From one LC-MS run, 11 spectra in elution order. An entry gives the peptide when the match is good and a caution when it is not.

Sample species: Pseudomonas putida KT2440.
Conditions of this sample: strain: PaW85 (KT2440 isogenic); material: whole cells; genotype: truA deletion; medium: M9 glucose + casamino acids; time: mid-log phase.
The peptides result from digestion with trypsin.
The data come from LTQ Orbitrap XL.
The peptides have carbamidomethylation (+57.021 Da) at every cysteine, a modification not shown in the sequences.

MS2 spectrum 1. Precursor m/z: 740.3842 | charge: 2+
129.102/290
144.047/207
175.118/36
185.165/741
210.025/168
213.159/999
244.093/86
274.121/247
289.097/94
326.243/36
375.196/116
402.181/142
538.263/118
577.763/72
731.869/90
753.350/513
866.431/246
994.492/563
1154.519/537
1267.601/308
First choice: IVICGAISQYNNK (prob. 0.65); else VIICGAISQYNNK (prob. 0.30)
Fragment ions for the first candidate: 375.196 y(3) | 538.263 y(4) | 753.350 y(6) | 866.431 y(7) | 994.492 y(9) | 1154.519 y(10) | 577.763 y(10)^2 | 1267.601 y(11) | 213.159 b(2) | 326.243 b(3) | 129.102 y(1)-H2O | 185.165 a(2) | 731.869 prec-NH3^2 | 274.121 internal-IC | 289.097 internal-CGA | 402.181 internal-ICGA

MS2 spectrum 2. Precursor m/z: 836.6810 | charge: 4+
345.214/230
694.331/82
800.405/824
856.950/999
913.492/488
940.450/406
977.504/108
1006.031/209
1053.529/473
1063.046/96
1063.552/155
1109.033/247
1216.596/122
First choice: LFIEHGQDIYNGQIIGLNSRDNDLGVNPTK with an M+3 precursor (prob. 0.50); else LFVEHGQEIYNGQIIGLNSRDNDLGVNPTK with an M+3 precursor (prob. 0.35)
Fragment ions for the first candidate: 345.214 y(3) | 800.405 y(15)^2 | 856.950 y(16)^2 | 913.492 y(17)^2 | 977.504 y(18)^2 | 1006.031 y(19)^2 | 1063.046 y(20)^2 | 940.450 b(8) | 1053.529 b(9) | 1216.596 b(10) | 694.331 b(12)^2 | 1063.552 y(20)^2 iso1

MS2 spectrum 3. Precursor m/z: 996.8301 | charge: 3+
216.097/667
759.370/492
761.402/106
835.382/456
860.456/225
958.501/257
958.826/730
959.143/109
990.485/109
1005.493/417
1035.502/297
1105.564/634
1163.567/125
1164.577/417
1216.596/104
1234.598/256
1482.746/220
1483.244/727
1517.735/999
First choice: ASPTPSEAKEALTSTPWESSAVQVMVER (prob. 0.55)
Fragment ions: 761.402 y(6) | 860.456 y(7) | 1105.564 y(10) | 1234.598 y(11) | 1517.735 y(13) | 759.370 y(13)^2 | 1216.596 y(11)-H2O | 1164.577 b(12)-H2O

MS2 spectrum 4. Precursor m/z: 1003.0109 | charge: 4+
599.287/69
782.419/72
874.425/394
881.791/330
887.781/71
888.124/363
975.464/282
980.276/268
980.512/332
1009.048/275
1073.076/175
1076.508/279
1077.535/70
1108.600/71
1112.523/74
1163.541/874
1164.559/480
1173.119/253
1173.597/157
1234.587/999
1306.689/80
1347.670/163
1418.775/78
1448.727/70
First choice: RLSEGLHQAIEAKENLNIQAESQTLASTTFQNYFR with an M+1 precursor (prob. 0.90)
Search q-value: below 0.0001
Fragment ions: 599.287 y(4) | 874.425 y(6) | 975.464 y(7) | 1076.508 y(8) | 1163.541 y(9) | 1234.587 y(10) | 1347.670 y(11) | 1448.727 y(12) | 1009.048 b(18)^2 | 1073.076 b(19)^2 | 1108.600 b(20)^2 | 1173.119 b(21)^2 | 782.419 b(21)^3 | 887.781 b(24)^3

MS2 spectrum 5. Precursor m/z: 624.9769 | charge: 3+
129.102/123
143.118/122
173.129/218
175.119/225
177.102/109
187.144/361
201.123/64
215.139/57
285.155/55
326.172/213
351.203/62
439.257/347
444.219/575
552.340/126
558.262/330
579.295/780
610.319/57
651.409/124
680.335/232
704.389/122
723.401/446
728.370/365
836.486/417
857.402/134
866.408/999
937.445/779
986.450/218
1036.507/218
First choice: TLGSDWLIEEGLNPGDR with an M+1 precursor (prob. 0.90)
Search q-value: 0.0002
Fragment ions: 175.119 y(1) | 444.219 y(4) | 558.262 y(5) | 728.370 y(7) | 857.402 y(8) | 986.450 y(9) | 215.139 b(2) | 187.144 a(2) | 285.155 internal-GLN

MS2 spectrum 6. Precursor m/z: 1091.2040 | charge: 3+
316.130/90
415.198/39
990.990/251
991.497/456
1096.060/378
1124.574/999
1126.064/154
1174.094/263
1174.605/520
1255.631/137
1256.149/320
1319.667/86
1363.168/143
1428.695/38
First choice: WEVMSGAYVGPLPGPCAPWYARPAVTQGPR with an M+1 precursor (prob. 0.90)
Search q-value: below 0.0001
Fragment ions: 990.990 y(18)^2 | 1096.060 y(20)^2 | 1124.574 y(21)^2 | 1174.094 y(22)^2 | 1255.631 y(23)^2 | 1319.667 y(25)^2 | 1363.168 y(26)^2 | 1428.695 y(27)^2 | 316.130 b(2) | 415.198 b(3) | 991.497 y(18)^2 iso1 | 1174.605 y(22)^2 iso1

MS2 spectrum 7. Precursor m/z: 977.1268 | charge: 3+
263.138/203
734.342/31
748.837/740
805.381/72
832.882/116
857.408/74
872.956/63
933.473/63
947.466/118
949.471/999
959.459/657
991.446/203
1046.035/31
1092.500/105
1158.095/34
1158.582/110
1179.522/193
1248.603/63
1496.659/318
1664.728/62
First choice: YNGVEAM(+15.99)EILGAPAPGYSTGEAMAEVER with an M+1 precursor (prob. 0.65); else YN(+0.98)GVEAM(+15.99)EILGAPAPGYSTGEAMAEVER (prob. 0.20)
Fragment ions for the first candidate: 734.342 y(6) | 805.381 y(7) | 991.446 y(9) | 1092.500 y(10) | 1179.522 y(11) | 1496.659 y(14) | 748.837 y(14)^2 | 1664.728 y(16) | 832.882 y(16)^2

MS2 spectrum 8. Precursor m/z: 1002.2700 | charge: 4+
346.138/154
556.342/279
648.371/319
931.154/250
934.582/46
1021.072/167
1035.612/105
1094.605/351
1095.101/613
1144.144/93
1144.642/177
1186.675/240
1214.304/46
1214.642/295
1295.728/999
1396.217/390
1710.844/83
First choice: FSEPDVDDKGNITEGLVFSNEVVGGVIPKEYIPAIQK with an M+2 precursor (prob. 0.55)
Fragment ions: 556.342 y(5) | 1186.675 y(10) | 1021.072 y(19)^2 | 1094.605 y(20)^2 | 1144.144 y(21)^2 | 1214.304 y(34)^3 | 346.138 b(3)-H2O | 1095.101 y(20)^2 iso1 | 1144.642 y(21)^2 iso1 | 1214.642 y(34)^3 iso1

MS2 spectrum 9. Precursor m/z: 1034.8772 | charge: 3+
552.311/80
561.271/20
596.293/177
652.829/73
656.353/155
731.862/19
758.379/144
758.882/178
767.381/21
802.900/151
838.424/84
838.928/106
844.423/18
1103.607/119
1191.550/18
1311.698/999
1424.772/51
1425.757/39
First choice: LHHAMMGTAAVAIGTAAAIPGTLVNLAAGGGER with an M+3 precursor (prob. 0.90)
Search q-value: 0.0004
Fragment ions: 844.423 y(9) | 1311.698 y(14) | 656.353 y(14)^2 | 1424.772 y(15) | 1191.550 b(12) | 596.293 b(12)^2 | 652.829 b(13)^2 | 731.862 b(15)^2 | 767.381 b(16)^2 | 802.900 b(17)^2 | 838.424 b(18)^2 | 758.379 b(16)-H2O^2 | 758.882 b(16)-H2O^2 iso1 | 838.928 b(18)^2 iso1

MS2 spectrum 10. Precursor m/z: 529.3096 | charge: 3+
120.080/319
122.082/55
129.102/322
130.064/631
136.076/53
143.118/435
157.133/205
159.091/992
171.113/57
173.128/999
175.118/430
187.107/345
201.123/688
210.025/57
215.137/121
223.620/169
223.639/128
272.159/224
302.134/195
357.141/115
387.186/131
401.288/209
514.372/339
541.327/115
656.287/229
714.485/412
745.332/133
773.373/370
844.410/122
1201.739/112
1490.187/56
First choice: SLAVAGDAWSILILR with an M+1 precursor (prob. 0.90)
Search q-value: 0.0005
Fragment ions: 175.118 y(1) | 401.288 y(3) | 514.372 y(4) | 714.485 y(6) | 201.123 b(2) | 272.159 b(3) | 173.128 a(2) | 143.118 internal-AV-CO | 171.113 internal-AV | 159.091 immonium W

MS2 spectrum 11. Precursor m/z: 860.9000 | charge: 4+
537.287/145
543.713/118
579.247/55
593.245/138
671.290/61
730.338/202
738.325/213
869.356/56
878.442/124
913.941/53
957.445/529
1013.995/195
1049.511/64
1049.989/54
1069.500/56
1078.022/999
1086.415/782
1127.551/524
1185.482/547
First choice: DAHPM(+15.99)AVMCGVVGALSAFYHDSLDINNPQHR with an M+2 precursor (prob. 0.85)
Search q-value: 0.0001
Fragment ions: 537.287 y(4) | 913.941 y(15)^2 | 957.445 y(16)^2 | 1013.995 y(17)^2 | 1049.511 y(18)^2 | 1078.022 y(19)^2 | 1127.551 y(20)^2 | 738.325 b(7) | 869.356 b(8) | 1086.415 b(10) | 543.713 b(10)^2 | 1185.482 b(11) | 593.245 b(11)^2 | 671.290 b(13)^2 | 1069.500 y(19)-NH3^2